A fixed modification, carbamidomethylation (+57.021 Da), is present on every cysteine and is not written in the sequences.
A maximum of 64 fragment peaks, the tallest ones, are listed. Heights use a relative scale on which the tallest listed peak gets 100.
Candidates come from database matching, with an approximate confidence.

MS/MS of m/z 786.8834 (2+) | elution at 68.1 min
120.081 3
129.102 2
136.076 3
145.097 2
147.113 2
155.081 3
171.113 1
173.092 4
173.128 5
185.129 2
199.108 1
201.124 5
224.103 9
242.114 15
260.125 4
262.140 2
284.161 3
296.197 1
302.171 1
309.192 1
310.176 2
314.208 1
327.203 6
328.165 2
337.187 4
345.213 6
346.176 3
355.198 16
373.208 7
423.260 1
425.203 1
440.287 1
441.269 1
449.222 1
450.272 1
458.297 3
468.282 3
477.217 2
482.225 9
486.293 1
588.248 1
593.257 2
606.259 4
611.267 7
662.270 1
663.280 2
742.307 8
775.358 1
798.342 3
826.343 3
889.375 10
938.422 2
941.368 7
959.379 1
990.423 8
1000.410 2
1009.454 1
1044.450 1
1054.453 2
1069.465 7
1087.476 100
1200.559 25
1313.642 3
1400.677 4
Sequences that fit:
1) ATSILPTFMEGYDK, 99%
PTMs: none; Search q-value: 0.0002; Residues whose order the peaks leave open: A1-T2
Peak annotations:
1087.476 → y9
1200.559 → y10
355.198 → b4-H2O
242.114 → b3-H2O
889.375 → y7
482.225 → y4
990.423 → y8
742.307 → y6
611.267 → y5
1069.465 → y9-H2O
373.208 → b4
345.213 → a4
173.128 → int SI-CO
201.124 → int SI
1400.677 → y12
606.259 → int PTFME
260.125 → b3
173.092 → b2
120.081 → immonium F
346.176 → int PTF
458.297 → a5
136.076 → immonium Y
284.161 → int TSI-H2O
155.081 → b2-H2O
1313.642 → y11
468.282 → b5-H2O
663.280 → int PTFMEG
129.102 → y1-H2O
262.140 → y2
145.097 → a2
593.257 → y5-H2O
477.217 → int PTFM
147.113 → y1
328.165 → int PTF-H2O
314.208 → int SIL
302.171 → int TSI
425.203 → y3
199.108 → int PT
171.113 → int PT-CO
486.293 → b5
296.197 → int SIL-H2O

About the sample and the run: Digestion enzyme: trypsin. Instrument for these spectra: Orbitrap Exploris 480.